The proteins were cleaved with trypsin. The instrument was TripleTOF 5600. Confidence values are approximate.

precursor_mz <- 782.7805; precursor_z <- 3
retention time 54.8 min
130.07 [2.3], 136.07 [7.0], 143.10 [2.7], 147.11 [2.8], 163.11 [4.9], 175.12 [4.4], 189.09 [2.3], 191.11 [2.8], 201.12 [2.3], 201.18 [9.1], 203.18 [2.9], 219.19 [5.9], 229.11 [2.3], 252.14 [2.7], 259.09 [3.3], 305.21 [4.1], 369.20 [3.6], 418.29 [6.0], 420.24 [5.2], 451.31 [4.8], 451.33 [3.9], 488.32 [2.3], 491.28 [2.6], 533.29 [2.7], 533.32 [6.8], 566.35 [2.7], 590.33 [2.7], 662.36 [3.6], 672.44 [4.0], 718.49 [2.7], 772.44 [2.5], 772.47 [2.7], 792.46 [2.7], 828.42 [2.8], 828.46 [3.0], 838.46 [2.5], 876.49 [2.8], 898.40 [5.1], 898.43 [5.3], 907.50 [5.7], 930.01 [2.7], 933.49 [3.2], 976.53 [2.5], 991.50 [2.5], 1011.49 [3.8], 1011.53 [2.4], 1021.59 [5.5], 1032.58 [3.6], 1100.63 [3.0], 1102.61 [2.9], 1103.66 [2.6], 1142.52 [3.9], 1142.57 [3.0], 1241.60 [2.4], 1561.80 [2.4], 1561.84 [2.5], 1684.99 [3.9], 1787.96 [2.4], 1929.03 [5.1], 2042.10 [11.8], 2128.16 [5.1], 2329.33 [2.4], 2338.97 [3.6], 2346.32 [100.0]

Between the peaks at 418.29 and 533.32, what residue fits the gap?
Measured gap 115.03 versus residue mass 115.03: a match to aspartate (D).

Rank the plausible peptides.
1. (itraq8)-LDETLTANRNEILALLSR	0.99

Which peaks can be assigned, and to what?
y1 175.12; b1 418.29; y4 488.32; b2 533.32; b3 662.36; y6 672.44; y14^2+ 792.46; b5 876.49; y16^2+ 907.50; b14^2+ 930.01; b11 1561.80; y15 1684.99; b13 1787.96; y17 1929.03; precursor 2346.32

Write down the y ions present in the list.
y1, y4, y6, y14, y15, y16 and y17.